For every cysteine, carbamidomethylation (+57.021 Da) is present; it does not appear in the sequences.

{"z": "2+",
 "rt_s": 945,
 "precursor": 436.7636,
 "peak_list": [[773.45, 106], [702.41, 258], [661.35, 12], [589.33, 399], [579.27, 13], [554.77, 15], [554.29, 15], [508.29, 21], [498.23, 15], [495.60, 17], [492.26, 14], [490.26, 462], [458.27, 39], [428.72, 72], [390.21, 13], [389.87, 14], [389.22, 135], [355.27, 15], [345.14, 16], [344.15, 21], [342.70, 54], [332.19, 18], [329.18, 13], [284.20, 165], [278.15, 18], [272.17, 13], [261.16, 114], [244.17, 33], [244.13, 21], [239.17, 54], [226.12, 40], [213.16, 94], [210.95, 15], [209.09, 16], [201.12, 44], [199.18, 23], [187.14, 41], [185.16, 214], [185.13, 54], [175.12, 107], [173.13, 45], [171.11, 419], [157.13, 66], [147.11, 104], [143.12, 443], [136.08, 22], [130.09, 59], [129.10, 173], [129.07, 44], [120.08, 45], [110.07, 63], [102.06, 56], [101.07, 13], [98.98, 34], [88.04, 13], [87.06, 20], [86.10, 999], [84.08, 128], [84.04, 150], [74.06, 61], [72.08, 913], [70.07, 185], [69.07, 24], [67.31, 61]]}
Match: VAIVTGANK 99%
Formula: C38H69N11O12
Theoretical neutral mass: 871.5127 Da
Intensity explained: 81%
Bonds covered: 8 of 8
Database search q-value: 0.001
Neutral mass: 871.513 Da
Interpreted peaks: 72.08 (imm. V); 74.06 (imm. T); 84.08 (imm. K-NH3); 86.10 (imm. L/I); 87.06 (imm. N); 101.07 (internal-GA-CO); 129.07 (internal-GA); 129.10 (y1-H2O); 130.09 (y1-NH3); 143.12 (a2); 147.11 (y1); 157.13 (internal-AI-CO); 171.11 (b2); 173.13 (internal-VT-CO); 185.13 (internal-AI); 185.16 (internal-IV-CO); 201.12 (internal-VT); 213.16 (internal-IV); 244.13 (y2-NH3); 261.16 (y2); 284.20 (b3); 329.18 (internal-VTGA); 332.19 (y3); 342.70 (y7-H2O++); 344.15 (internal-TGAN); 389.22 (y4); 490.26 (y5); 589.33 (y6); 702.41 (y7); 773.45 (y8)

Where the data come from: Proteolysis: trypsin. The peptides were measured on Q Exactive Plus.